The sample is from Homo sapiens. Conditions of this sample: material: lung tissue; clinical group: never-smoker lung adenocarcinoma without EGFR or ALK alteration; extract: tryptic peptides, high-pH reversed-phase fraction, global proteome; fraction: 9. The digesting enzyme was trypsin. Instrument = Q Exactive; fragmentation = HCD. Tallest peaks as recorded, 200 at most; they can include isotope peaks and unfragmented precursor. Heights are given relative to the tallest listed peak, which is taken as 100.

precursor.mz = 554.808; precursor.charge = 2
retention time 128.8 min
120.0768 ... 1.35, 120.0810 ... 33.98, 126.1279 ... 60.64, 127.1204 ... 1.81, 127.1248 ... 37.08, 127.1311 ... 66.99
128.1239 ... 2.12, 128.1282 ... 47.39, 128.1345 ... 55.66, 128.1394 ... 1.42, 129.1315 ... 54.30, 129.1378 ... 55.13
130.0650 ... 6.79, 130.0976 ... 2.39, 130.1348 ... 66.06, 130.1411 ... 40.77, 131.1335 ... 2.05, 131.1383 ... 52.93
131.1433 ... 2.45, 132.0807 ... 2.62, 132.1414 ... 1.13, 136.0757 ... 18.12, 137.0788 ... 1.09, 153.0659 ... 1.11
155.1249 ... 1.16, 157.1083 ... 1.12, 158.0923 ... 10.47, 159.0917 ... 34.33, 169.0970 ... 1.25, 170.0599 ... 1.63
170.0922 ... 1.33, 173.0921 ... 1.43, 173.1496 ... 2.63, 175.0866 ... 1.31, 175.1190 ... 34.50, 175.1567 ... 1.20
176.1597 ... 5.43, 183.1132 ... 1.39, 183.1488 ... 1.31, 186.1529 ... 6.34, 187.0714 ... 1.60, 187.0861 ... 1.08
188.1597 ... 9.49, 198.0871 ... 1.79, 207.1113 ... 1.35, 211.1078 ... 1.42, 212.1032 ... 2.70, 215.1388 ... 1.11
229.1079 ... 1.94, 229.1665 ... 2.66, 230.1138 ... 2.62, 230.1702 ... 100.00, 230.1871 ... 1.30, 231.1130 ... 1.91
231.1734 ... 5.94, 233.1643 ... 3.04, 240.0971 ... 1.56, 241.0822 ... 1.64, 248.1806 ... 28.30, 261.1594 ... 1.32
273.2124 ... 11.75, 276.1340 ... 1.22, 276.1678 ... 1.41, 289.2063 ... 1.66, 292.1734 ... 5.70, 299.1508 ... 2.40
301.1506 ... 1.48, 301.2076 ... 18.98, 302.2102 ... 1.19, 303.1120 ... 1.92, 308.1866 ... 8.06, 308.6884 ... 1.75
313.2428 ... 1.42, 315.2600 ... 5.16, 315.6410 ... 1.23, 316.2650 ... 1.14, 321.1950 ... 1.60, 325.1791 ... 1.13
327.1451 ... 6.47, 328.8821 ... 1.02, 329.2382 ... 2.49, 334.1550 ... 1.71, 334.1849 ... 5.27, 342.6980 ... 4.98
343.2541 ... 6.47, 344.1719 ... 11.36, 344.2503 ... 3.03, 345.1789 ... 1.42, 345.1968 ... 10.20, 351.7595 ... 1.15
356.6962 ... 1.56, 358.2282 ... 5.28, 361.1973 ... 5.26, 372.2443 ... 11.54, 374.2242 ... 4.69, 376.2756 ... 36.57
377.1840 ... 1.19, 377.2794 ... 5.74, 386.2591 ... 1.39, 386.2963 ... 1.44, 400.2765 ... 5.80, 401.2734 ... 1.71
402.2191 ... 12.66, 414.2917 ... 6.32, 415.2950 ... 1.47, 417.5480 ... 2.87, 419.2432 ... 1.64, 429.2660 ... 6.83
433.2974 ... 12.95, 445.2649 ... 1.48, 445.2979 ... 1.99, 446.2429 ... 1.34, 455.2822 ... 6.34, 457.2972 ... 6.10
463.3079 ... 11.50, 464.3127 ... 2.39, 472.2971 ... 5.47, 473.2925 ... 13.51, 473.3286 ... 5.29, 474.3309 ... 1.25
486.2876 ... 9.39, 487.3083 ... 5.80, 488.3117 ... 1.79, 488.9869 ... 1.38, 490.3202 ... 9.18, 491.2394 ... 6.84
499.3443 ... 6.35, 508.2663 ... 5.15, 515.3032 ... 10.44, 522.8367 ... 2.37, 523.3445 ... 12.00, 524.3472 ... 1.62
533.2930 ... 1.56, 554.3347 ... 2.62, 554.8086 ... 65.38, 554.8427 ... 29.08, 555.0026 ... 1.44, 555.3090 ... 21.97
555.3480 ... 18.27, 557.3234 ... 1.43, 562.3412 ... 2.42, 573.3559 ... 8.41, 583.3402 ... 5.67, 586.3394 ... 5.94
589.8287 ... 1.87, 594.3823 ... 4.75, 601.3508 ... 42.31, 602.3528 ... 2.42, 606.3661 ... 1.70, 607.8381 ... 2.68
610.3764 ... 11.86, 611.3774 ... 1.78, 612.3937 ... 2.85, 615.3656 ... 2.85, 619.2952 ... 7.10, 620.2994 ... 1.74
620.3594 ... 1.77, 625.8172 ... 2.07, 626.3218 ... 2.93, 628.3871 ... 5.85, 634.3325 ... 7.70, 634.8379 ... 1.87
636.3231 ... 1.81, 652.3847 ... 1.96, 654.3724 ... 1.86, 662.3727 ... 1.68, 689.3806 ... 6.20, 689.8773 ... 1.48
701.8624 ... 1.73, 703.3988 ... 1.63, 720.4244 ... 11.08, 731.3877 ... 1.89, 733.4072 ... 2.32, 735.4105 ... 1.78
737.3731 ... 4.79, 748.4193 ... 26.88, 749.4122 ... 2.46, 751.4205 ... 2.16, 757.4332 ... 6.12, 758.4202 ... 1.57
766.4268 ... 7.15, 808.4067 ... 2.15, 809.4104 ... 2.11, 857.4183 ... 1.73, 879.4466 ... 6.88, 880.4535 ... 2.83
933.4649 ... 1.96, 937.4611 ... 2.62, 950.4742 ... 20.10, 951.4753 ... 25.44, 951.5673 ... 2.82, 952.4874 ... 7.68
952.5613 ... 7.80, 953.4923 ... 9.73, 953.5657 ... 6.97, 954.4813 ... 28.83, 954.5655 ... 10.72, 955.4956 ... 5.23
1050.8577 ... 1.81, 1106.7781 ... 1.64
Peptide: [TMT6plex]-AATQFWR, probability 0.99
Chemical formula: C49[13C]4H78N13[15N]O12
Calculated mass: 1107.6028 Da
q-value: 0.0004
From protein: Protein disulfide-isomerase A4 (PDIA4, P13667)
Taxon: Homo sapiens
Fragment matches: imm(F) 120.0810, reporter ion 126.1279, reporter ion 127.1204, reporter ion 127.1248, reporter ion 127.1311, reporter ion 128.1239, reporter ion 128.1282, reporter ion 128.1345, reporter ion 128.1394, reporter ion 129.1315, reporter ion 129.1378, reporter ion 130.1348, reporter ion 130.1411, reporter ion 131.1335, reporter ion 131.1383, reporter ion 131.1433, reporter ion M+1 132.1414, y1-H2O 157.1083, y1-NH3 158.0923, imm(W) 159.0917, y1 175.1190, whole tag 230.1702, whole tag M+1 231.1734, a1 273.2124, int ATQ 301.1506, b1 301.2076, b1 M+1 302.2102, y2-NH3 344.1719, a2 344.2503, y2-NH3 M+1 345.1789, y2 361.1973, b2 372.2443, int TQF 377.1840, a3 445.2979, b3-H2O 455.2822, b3 473.2925, y3-NH3 491.2394, y3 508.2663, prec²⁺ 554.8086, prec²⁺ M+1 555.3090, a4 573.3559, b4-H2O 583.3402, b4 601.3508, b4 M+1 602.3528, y4-NH3 619.2952, y4-NH3 M+1 620.2994, y4 636.3231, a5 720.4244, b5-NH3 731.3877, y5 737.3731, b5 748.4193, y6 808.4067, y6 M+1 809.4104